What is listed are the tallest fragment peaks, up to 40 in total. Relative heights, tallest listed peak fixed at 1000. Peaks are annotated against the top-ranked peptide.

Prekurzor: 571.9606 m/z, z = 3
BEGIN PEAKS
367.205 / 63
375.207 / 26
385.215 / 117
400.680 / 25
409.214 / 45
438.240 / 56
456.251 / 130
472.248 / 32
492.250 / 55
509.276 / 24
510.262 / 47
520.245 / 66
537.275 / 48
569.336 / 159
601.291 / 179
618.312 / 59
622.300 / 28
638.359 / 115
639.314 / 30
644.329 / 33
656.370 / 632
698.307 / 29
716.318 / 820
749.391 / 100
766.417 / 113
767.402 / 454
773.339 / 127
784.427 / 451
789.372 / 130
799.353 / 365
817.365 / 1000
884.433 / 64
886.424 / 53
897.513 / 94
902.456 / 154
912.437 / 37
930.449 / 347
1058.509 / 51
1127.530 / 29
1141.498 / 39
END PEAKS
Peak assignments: 817.365: b7+ | 716.318: b6+ | 656.370: y6+ | 767.402: y7-NH3+ | 784.427: y7+ | 799.353: b7-H2O+ | 930.449: b8+ | 601.291: b5+ | 569.336: y5+ | 902.456: a8+ | 456.251: y4+ | 789.372: a7+ | 385.215: b3+ | 638.359: y6-H2O+ | 766.417: y7-H2O+ | 897.513: y8+ | 367.205: b3-H2O+ | 438.240: y4-H2O+ | 1058.509: b9+ | 912.437: b8-H2O+ | 472.248: b4+ | 1127.530: b10-H2O+ | 698.307: b6-H2O+
Best hit: LRDSEDTLQSLAHTK, confident
Mods: none
Precursor error: -5.5 ppm
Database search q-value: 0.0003
Protein match: Tektin-3 (Tekt3, Q6X6Z7)
Protein positions: 438-452
Taxon: Mus musculus
Stretches of unproven order: L1-D3, A12-K15

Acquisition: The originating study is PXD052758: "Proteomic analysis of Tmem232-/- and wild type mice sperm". Taxon: Mus musculus. Recorded for this sample: material: sperm from caudal epididymis; time: 8 weeks old; multiplexed genotypes: Tmem232 knockout and wild type. Enzyme: trypsin. Spectra were acquired on timsTOF Pro. Multiply charged fragments may be listed at their singly charged m/z, since the data were charge-deconvoluted.